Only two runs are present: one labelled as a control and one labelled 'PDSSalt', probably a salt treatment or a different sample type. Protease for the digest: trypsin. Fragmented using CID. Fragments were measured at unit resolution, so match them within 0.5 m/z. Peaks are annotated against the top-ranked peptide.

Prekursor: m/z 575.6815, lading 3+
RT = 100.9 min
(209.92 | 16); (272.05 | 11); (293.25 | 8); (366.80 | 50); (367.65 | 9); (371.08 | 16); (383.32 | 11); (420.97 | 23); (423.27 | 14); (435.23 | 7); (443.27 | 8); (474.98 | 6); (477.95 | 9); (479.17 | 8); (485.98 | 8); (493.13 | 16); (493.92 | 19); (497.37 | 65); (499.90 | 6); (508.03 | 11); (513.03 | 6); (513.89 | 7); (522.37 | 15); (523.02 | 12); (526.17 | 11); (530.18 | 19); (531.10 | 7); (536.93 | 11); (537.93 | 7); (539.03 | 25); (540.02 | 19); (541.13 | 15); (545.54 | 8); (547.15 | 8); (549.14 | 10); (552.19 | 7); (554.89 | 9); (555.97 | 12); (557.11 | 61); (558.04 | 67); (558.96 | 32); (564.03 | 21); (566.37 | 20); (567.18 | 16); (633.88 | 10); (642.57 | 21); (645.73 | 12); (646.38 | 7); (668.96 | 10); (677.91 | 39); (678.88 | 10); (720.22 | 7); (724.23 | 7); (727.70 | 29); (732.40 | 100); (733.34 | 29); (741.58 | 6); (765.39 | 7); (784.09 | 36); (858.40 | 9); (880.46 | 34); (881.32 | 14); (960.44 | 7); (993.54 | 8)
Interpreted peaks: 435.23 (y_3 +FLR); 522.37 (y_4 +S); 732.40 (y_6 +PL); 366.80 (y_6^2); 423.27 (y_7^2 +L); 960.44 (y_8 +D); 642.57 (y_11^2 +PLL); 677.91 (y_12^2 +A); 727.70 (y_13^2 +V); 784.09 (y_14^2 +L); 272.05 (b_3 +SAL); 371.08 (b_4 +V); 765.39 (b_8); 383.32 (b_8^2); 880.46 (b_9 +D); 993.54 (b_10 +L); 497.37 (b_10^2); 645.73 (b_13^2 +PLS); 733.34 (y_6 M+1); 881.32 (b_9 M+1)
Hits:
1) SALVAPLLDLPLSFLR (99%)
Monoisotopic mass: 1724.0236 Da
Precursor mass error: -0.6 ppm
Share of listed intensity explained: 46%
Bond coverage: 9 of 15
Residues the ladder does not order: S1-A2, P6-L8, P11-L12, F14-R16